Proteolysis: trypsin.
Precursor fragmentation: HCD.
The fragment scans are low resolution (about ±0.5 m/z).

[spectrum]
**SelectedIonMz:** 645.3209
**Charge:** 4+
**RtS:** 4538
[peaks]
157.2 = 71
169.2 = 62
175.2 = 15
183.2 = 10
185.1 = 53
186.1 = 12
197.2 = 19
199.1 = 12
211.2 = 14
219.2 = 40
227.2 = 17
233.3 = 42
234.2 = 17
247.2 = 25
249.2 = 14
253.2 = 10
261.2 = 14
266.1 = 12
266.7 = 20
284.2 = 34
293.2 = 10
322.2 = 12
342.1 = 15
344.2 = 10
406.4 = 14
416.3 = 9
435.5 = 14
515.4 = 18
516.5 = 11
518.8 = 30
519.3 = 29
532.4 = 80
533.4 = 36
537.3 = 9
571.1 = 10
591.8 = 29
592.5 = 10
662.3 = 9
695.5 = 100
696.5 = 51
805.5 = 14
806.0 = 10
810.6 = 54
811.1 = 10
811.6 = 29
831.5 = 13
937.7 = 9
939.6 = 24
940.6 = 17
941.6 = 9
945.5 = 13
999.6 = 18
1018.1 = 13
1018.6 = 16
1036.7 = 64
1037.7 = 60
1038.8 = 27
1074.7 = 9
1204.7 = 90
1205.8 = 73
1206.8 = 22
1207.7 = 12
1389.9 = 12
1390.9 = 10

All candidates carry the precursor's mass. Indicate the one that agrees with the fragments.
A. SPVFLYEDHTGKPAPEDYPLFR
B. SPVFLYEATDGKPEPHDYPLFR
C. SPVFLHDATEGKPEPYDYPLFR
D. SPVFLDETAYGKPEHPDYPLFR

SPVFLYEDHTGKPAPEDYPLFR, choice A. A count of matched b and y ions gives 18 for A, 12 for B, 15 for C and 12 for D.

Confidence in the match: firm, 99%
Marked peaks:
157.2  a2 or y1-H2O
175.2  y1
185.1  b2
284.2  b3
322.2  y2
435.5  y3
515.4  b14+++ or y4-NH3
532.4  y4
533.4  y4 iso1
695.5  y5
696.5  y5 iso1
810.6  y6
831.5  y21+++
939.6  y7
940.6  y7 iso1
1018.1  y17++
1036.7  y8
1074.7  y18++
1204.7  y10
1205.8  y10 iso1
1389.9  y12
1390.9  y12 iso1